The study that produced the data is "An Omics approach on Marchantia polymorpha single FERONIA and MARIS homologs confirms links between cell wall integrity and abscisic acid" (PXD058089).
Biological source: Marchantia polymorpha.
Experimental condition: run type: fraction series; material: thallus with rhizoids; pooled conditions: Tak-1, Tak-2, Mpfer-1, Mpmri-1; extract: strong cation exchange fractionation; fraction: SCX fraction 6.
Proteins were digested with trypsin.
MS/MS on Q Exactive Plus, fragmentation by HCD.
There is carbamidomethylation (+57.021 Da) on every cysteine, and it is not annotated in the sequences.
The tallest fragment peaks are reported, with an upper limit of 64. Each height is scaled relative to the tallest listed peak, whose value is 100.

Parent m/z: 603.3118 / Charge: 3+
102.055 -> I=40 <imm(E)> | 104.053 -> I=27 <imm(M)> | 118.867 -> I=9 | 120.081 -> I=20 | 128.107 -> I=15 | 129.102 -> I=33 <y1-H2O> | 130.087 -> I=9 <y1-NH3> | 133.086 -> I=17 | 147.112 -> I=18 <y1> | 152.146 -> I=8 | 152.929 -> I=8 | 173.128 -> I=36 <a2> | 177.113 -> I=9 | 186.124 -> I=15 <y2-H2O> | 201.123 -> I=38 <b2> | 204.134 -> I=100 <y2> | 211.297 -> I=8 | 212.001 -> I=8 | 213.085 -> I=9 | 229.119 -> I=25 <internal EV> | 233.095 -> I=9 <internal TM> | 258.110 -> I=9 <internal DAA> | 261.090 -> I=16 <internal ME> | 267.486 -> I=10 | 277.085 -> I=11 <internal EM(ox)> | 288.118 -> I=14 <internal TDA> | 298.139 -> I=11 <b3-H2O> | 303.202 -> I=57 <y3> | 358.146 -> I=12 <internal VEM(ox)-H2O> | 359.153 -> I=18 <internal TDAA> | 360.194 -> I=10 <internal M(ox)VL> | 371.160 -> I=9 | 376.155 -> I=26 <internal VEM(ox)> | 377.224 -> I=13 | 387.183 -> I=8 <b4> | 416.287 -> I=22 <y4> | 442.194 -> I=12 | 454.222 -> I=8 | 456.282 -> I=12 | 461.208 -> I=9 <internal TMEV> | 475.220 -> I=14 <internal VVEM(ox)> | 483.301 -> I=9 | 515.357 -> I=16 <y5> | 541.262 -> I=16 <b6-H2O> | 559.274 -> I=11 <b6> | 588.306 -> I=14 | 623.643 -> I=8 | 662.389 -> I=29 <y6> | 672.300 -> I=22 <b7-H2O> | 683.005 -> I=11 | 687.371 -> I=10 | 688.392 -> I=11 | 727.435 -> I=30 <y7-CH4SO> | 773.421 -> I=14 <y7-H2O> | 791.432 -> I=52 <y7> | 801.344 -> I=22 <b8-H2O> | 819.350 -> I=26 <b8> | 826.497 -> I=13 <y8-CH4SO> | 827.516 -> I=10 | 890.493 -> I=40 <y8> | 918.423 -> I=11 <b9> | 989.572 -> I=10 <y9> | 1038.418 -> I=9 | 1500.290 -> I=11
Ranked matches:
#1 VTDAATMEVVEM(ox)VLVGK (high)
Chemical formula: C77H134N18O27S2; Calculated mass: 1806.9107 Da; Share of listed intensity explained: 77%; Bonds covered: 12 of 16; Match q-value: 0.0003; Protein: acetylglutamate kinase (AXG93_2752s1960, A0A176VTP7); Protein positions: 152-168